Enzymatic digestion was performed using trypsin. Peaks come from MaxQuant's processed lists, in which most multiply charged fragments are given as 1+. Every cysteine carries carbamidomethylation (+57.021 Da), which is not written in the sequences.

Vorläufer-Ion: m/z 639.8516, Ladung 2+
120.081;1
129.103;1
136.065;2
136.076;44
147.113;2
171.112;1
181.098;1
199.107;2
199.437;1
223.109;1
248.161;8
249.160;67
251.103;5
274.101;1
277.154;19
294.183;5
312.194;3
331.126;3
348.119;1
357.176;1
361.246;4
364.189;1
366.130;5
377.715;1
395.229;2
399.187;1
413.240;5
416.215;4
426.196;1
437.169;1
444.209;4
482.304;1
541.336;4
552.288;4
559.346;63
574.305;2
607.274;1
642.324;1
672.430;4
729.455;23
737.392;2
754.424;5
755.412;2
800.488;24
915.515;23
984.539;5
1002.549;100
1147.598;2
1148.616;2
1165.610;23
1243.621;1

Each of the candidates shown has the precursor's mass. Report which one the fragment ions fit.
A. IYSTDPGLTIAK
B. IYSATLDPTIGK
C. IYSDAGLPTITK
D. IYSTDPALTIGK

Option C.

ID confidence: 99%
Peaks accounted for: 129.103 (y1-H2O) | 136.076 (imm(Y)) | 147.113 (y1) | 171.112 (internal GL) | 181.098 (internal PT-H2O) | 199.107 (internal PT) | 223.109 (internal YS-CO) | 248.161 (y2) | 249.160 (a2) | 251.103 (internal YS) | 277.154 (b2) | 294.183 (internal LPT-H2O) | 312.194 (internal LPT) | 331.126 (internal SDAG) | 348.119 (internal YSD-H2O) | 357.176 (internal DAGL) | 361.246 (y3) | 364.189 (b3) | 366.130 (internal YSD) | 413.240 (internal PTIT) | 437.169 (internal YSDA) | 541.336 (y5-H2O) | 559.346 (y5) | 574.305 (y11-H2O²⁺) | 607.274 (b6) | 672.430 (y6) | 729.455 (y7) | 800.488 (y8) | 915.515 (y9) | 984.539 (y10-H2O) | 1002.549 (y10) | 1147.598 (y11-H2O) | 1165.610 (y11)